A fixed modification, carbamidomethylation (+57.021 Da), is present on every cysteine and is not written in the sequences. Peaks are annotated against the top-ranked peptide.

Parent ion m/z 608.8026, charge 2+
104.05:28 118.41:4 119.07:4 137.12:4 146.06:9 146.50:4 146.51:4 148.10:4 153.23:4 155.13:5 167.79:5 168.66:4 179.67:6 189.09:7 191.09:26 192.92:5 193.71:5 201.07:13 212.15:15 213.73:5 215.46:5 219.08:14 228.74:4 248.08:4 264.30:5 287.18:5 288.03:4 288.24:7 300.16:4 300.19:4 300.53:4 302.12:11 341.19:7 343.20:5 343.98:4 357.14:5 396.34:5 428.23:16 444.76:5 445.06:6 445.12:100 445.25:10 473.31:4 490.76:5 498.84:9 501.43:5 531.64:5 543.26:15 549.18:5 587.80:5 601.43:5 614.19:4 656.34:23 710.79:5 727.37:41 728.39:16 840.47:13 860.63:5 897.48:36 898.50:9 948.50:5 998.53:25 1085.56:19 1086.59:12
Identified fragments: {"104.05": "imm M", "137.12": "y1-H2O", "155.13": "y1", "189.09": "int(ST)", "191.09": "a2", "201.07": "b2-H2O", "212.15": "y2", "219.08": "b2", "300.16": "int(ALD)", "302.12": "b3-H2O", "341.19": "y3", "428.23": "y4", "490.76": "y10-H2O(2+)", "543.26": "y5", "656.34": "y6", "727.37": "y7", "897.48": "y9", "998.53": "y10", "1085.56": "y11"}
Best candidate: MSTGLALDSEGK[Label:13C(6)15N(2)], very strong, 99%
Modifications: a heavy SILAC label on K12
Monoisotopic mass: 1215.5897 Da
Precursor error: +0.8 ppm
Explained intensity: 47%
Bonds covered: 10 of 11
From protein: Uncharacterized protein YncE (yncE, P76116)
Position in protein: 186-197
Residues the ladder does not order: G4-L5

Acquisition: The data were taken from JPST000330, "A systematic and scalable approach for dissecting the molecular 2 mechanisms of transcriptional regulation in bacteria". This one is from Escherichia coli. Digestion protease: trypsin. Measured on LTQ Orbitrap Elite (HCD).